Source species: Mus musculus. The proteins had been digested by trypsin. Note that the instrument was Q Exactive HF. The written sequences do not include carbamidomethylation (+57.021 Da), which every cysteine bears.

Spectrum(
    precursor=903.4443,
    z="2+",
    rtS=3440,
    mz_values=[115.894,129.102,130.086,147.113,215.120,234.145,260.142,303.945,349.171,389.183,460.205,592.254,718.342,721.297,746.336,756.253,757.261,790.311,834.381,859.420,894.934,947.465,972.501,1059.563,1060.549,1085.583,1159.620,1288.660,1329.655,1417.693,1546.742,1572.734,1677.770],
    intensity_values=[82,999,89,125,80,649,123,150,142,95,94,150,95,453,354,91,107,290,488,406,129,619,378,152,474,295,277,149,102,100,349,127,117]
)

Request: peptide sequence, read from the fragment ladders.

The neutral mass is 1804.874 Da for the 2+ precursor at m/z 903.4443.

y fragments, read from the C-terminus, starting with one water and one proton (19.018):
y1 147.113: +128.095 = K
y2 234.145: +87.032 = S
y3 349.171: +115.026 = maybe D
y5 592.254: +243.083 = possibly D + Q, or E + N, or G + W (order not shown)
y6 721.297: +129.043 = E
y7 834.381: +113.084 = L/I
y8 947.465: +113.084 = L/I
y9 1060.549: +113.084 = L/I
y10 1159.620: +99.071 = V
y11 1288.660: +129.040 = E
y12 1417.693: +129.033 = E
y13 1546.742: +129.049 = E
y14 1677.770: +131.028 = M
Whole peptide (MH+) minus the last y ion: 128.11 = K

We read the b series from the N-terminus, starting from a proton (1.007):
b2 260.142: +259.135 = possibly K + M (order not shown)
b3 389.183: +129.041 = E
b(n) 746.336: +357.153 = a gap, not read here
b(n) 859.420: +113.084 = L/I
b(n) 972.501: +113.081 = L/I
b(n) 1085.583: +113.082 = L/I
b(n) 1329.655: +244.072 = possibly D + E, or M(+15.99) + P (order not shown)
b(n) 1572.734: +243.079 = possibly D + Q, or E + N (order not shown)
Remaining mass between the last b ion and MH+ - H2O: 215.14 = possibly K + S (order not shown)

Across the two ladders, b 1329.655 to the complement of y 592.254: 115.02 = D
Across the two ladders, b 1329.655 to the complement of y 349.171: 128.06 = Q

These steps get as far as KMEEEVLLLEDQ[gap 115.026]SK, leaving the gaps open. Mass does not tell L from I, so L stands for either.

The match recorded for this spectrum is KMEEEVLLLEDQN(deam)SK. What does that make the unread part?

N(deam) weighs 115.027, for the gap of 115.026.
Peptide mass: 1804.876 Da (calculated).

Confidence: very high
Marked peaks:
129.102 → y1-H2O
130.086 → y1-NH3
147.113 → y1
234.145 → y2
260.142 → b2
349.171 → y3
389.183 → b3
460.205 → y4-NH3
592.254 → y5
718.342 → a6
721.297 → y6
746.336 → b6
834.381 → y7
859.420 → b7
894.934 → parent-NH3^2
947.465 → y8
972.501 → b8
1060.549 → y9
1085.583 → b9
1159.620 → y10
1288.660 → y11
1329.655 → b11
1417.693 → y12
1546.742 → y13
1572.734 → b13
1677.770 → y14